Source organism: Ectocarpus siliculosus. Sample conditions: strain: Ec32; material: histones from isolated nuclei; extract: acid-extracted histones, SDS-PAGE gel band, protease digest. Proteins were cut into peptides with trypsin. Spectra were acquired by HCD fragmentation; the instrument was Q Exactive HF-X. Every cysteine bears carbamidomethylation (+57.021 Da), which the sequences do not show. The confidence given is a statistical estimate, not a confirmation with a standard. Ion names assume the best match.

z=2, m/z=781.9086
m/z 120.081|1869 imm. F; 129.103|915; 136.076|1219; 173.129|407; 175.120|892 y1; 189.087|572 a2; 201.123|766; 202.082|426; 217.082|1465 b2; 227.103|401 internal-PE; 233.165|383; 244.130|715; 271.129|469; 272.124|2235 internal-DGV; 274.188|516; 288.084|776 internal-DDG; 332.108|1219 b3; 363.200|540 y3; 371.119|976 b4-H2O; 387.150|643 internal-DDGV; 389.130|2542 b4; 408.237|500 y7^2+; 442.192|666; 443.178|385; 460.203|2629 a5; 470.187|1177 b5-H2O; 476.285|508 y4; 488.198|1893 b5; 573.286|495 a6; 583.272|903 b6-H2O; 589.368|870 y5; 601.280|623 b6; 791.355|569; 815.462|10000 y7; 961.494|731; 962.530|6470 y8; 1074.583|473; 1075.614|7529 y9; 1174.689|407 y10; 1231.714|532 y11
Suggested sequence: TDDGVLFPELLTSR, 99%
Modified residues: none
Calculated mass: 1561.7988 Da
Intensity explained: 85%
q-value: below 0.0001
Source protein: fructose-bisphosphate aldolase (FBA1, D7FPZ7)
Residues: 142-155
Taxon: Ectocarpus siliculosus
Residues whose order the peaks leave open: T1-D2, P8-E9, T12-S13